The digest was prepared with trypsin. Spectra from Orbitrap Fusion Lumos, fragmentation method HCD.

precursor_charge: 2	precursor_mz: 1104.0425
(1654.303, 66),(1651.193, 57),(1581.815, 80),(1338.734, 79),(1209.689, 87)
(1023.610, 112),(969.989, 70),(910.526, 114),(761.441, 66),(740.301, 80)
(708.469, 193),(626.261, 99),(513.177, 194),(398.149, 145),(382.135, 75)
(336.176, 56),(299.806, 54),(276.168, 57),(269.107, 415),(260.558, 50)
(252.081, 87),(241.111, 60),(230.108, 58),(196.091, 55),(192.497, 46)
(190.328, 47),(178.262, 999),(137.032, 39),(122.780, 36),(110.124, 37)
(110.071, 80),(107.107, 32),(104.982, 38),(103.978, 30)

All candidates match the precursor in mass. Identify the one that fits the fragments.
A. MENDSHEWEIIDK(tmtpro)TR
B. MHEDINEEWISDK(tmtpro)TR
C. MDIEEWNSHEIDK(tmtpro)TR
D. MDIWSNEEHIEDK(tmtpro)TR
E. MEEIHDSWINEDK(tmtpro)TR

Selected: B, MHEDINEEWISDK(tmtpro)TR. b and y ions matched in the spectrum: 2 for A, 13 for B, 2 for C, 2 for D and 2 for E.

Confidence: 0.99
Assignments:
imm H: 110.071
a_2: 241.111
b_2: 269.107
y_2: 276.168
internal HED: 382.135
b_3: 398.149
b_4: 513.177
b_5: 626.261
y_3: 708.469
b_6: 740.301
y_5: 910.526
y_13(2+): 969.989
y_6: 1023.610
y_7: 1209.689
y_8: 1338.734
y_10: 1581.815